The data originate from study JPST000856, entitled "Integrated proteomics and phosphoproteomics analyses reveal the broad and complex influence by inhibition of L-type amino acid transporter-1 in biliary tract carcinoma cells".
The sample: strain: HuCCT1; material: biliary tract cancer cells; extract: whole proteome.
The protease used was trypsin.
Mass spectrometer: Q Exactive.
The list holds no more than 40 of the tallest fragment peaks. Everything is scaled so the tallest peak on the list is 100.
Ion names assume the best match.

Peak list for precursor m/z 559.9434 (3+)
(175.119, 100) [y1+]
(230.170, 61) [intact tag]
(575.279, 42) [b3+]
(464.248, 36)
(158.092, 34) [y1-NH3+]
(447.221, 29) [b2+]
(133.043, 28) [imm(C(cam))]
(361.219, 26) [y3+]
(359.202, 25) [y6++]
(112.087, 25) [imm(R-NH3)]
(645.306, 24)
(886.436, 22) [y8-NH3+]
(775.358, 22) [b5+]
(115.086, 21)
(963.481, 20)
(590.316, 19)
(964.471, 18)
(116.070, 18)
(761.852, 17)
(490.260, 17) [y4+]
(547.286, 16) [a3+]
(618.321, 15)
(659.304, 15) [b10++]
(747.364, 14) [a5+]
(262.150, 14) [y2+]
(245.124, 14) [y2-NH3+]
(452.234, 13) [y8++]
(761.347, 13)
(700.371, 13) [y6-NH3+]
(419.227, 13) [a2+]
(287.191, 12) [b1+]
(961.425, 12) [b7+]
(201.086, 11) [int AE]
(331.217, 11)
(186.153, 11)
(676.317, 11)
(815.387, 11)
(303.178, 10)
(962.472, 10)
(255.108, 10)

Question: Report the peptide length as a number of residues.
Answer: The peptide is 13 residues long.

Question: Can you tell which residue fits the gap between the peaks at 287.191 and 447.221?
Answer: Gap of 160.030 observed, consistent with residue mass 160.031 for cysteine (C) with carbamidomethylation.

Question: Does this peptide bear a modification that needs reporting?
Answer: Yes, report a TMT 6/10/11-plex tag on the N-terminus and carbamidomethylation on C2.

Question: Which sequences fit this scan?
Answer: [TMT6plex]-GC[Carbamidomethyl]QAEADRAEVSR, near certain, 99%

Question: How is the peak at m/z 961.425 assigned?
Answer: m/z: 961.425 | Ion: b7+ | Description: the first 7 residues (GCQAEAD), charge 1+

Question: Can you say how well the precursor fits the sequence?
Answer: The deviation from the calculated m/z of 559.9441 is -1.2 ppm.